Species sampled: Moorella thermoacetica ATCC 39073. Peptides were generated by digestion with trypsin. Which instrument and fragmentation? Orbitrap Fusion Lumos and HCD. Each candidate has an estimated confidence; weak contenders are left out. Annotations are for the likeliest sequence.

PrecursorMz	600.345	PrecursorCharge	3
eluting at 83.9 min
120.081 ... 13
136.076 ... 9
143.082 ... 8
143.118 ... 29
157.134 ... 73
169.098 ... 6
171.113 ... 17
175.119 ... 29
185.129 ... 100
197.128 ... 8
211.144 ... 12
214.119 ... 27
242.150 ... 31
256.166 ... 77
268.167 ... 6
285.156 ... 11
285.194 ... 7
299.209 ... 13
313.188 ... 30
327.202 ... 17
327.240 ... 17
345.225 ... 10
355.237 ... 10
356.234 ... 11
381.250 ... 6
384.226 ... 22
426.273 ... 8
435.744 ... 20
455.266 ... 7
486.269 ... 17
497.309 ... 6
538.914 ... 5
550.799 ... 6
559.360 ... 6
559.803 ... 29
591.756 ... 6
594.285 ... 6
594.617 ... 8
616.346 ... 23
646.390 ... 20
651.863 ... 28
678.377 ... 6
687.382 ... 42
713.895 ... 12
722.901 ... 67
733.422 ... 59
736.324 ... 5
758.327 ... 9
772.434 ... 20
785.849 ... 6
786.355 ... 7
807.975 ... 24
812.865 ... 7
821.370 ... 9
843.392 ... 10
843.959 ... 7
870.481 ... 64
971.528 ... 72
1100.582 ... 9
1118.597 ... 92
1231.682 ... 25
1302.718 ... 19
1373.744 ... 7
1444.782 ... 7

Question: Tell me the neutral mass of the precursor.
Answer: Mass (neutral) 1798.013 Da, computed as (m/z − 1.00728) × 3.

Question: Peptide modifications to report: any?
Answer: No, nothing to report.

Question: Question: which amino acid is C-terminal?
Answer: R, arginine.

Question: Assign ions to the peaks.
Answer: 120.081 (imm. F), 143.082 (int AA), 143.118 (int AV-CO), 157.134 (a2), 171.113 (int AV), 175.119 (y1), 185.129 (b2), 214.119 (int AAA), 242.150 (int AAV), 256.166 (b3), 313.188 (int AAVA), 327.202 (int AAAI), 327.240 (a4), 345.225 (y3), 355.237 (b4), 426.273 (b5), 435.744 (y8^2+), 486.269 (y9^2+), 497.309 (b6), 550.799 (y10-H2O^2+), 559.360 (y5), 559.803 (y10^2+), 616.346 (y11^2+), 646.390 (y6), 651.863 (y12^2+), 678.377 (y13-H2O^2+), 687.382 (y13^2+), 713.895 (y14-H2O^2+), 722.901 (y14^2+), 733.422 (y7), 772.434 (y15^2+), 870.481 (y8), 971.528 (y9), 1100.582 (y10-H2O), 1118.597 (y10), 1231.682 (y11), 1302.718 (y12), 1373.744 (y13), 1444.782 (y14)

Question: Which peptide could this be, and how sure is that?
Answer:
* LAAVAAAIFTHSSTLGLR (0.99)

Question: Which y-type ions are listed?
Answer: y1, y3, y5, y6, y7, y8, y9, y10, y11, y12, y13, y14 and y15.

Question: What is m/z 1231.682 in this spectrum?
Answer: That's y11 at m/z 1231.682, in other words the last 11 residues (IFTHSSTLGLR), charge 1+.

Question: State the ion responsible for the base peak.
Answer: For m/z 185.129, the assignment is b2: the first 2 residues (LA), charge 1+.